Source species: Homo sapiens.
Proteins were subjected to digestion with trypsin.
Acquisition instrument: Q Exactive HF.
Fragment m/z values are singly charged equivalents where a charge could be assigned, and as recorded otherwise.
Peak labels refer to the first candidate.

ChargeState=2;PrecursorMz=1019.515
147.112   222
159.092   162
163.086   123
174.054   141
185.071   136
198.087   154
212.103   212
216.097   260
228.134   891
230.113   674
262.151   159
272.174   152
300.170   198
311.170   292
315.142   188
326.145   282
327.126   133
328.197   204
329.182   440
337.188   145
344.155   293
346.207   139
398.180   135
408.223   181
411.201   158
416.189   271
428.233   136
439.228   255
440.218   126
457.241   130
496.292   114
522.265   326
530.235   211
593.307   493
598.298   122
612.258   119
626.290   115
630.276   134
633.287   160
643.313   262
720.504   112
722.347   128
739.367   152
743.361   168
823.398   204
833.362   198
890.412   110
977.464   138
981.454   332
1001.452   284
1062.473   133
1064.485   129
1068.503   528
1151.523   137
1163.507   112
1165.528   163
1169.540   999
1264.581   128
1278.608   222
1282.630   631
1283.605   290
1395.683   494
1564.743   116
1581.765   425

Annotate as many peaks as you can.
147.11	y1+ +K
337.19	y2+ +W(+3.99)
408.22	y3+ +A
522.27	y4+ +N
593.31	y5+ +A
722.35	y6+ +E
823.40	y7+ +T
981.45	y9+ +GT
1068.50	y10+ +S
1169.54	y11+ +T
1282.63	y12+ +L
1581.77	y14+ +WL
228.13	b2+ +IN
329.18	b3+ +T
457.24	b4+ +Q
643.31	b5+ +W
1151.52	y11-H2O+
1564.74	y14-NH3+
311.17	b3-H2O+
439.23	b4-H2O+
440.22	b4-NH3+
626.29	b5-NH3+
739.37	b6-NH3+
198.09	internal NT-H2O
212.10	internal TQ-H2O
216.10	internal NT
230.11	internal TQ
272.17	internal WL-CO
300.17	internal WL
326.15	internal NTQ-H2O
344.16	internal NTQ
398.18	internal TQW-H2O
416.19	internal TQW
530.24	internal NTQW
159.09	imm W

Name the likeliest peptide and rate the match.
INTQWLLTSGTTEANAW(+3.99)K
Confidence: 90%
Other contenders: none found

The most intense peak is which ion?
m/z 1169.540 corresponds to y11+, i.e. the last 11 residues (TSGTTEANAWK), charge 1+.